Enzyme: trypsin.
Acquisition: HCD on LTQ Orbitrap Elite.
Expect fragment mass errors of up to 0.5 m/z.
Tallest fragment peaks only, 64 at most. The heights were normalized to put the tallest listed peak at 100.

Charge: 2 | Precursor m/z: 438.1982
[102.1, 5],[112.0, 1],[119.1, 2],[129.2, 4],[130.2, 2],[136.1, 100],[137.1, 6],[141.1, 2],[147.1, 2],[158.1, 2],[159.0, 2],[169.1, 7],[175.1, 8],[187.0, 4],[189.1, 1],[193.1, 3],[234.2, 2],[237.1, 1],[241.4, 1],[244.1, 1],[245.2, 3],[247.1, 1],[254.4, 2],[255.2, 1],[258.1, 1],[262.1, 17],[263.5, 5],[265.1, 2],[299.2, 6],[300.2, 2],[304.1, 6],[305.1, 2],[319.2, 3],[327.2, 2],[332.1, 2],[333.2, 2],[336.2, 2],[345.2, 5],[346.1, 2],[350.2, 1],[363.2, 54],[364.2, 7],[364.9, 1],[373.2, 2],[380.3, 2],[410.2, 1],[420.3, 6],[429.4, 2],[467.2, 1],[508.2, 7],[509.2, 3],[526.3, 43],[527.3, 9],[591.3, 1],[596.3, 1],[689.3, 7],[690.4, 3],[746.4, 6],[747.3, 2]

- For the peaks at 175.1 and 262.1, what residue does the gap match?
  Measured gap 87.0 versus residue mass 87.0: a match to serine (S).

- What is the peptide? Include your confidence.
  EGYYTSR
Estimated probability: 99%

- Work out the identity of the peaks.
  y1 175.1, y2 262.1, y3 363.2, y4 526.3, y5 689.3, y6 746.4, b2 187.0, y2-NH3 245.2, y4-H2O 508.2, b2-H2O 169.1, b3-H2O 332.1, a1 102.1, imm. Y 136.1, y3 isotope 364.2, y4 isotope 527.3, y5 isotope 690.4, y6 isotope 747.3

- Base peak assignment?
  The peak at m/z 136.1 comes from imm. Y, that is, the immonium ion of tyrosine.

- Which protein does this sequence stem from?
  LexA repressor (lexA, B8I2Q1, Ruminiclostridium cellulolyticum), residues 84 to 90.

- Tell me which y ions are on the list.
  y1, y2, y3, y4, y5 and y6.

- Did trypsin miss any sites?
  No, none.